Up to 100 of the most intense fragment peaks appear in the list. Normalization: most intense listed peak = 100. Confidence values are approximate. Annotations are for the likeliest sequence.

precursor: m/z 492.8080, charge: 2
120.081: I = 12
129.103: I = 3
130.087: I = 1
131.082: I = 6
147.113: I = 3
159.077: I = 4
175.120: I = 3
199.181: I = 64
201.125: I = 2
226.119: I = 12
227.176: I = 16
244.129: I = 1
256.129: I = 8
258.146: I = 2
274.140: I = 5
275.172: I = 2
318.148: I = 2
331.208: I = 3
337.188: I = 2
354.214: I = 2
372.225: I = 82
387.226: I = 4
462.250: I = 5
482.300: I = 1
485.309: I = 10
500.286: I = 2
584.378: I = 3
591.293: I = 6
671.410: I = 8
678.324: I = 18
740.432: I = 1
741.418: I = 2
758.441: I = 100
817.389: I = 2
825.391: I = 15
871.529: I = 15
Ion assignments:
y1 +K	147.113
y2 +Q	275.172
y3 +P	372.225
y4 +L	485.309
y5 +V	584.378
y6 +S	671.410
y7 +S	758.441
y8 +I	871.529
b2 +II	227.176
y1-H2O	129.103
y1-NH3	130.087
y2-NH3	258.146
y3-H2O	354.214
y7-H2O	740.432
y7-NH3	741.418
b5-H2O	482.300
a2	199.181
IS internal	201.125
PQ internal	226.119
SSV-H2O internal	256.129
SSV internal	274.140
ISSV internal	387.226
Interpretation: IISSVLPQK
How sure: confident
Competing matches: nothing close
Modified residues: none | Theoretical neutral mass: 983.6015 Da | Intensity explained: 81% | Bonds covered: 8 of 8 | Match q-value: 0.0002 | Order not shown by the fragments: none

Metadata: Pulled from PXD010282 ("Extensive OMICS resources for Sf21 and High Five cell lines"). Species listed for the study: Spodoptera frugiperda and Trichoplusia ni. Experimental condition: strain: High Five; material: cells; extract: tryptic peptides, high pH reversed-phase prefractionated; method: MaxQuant Andromeda peak list, HCD FTMS. Proteins were cut into peptides with trypsin. The peak lists were processed by MaxQuant, which moves fragments of known charge to their 1+ m/z.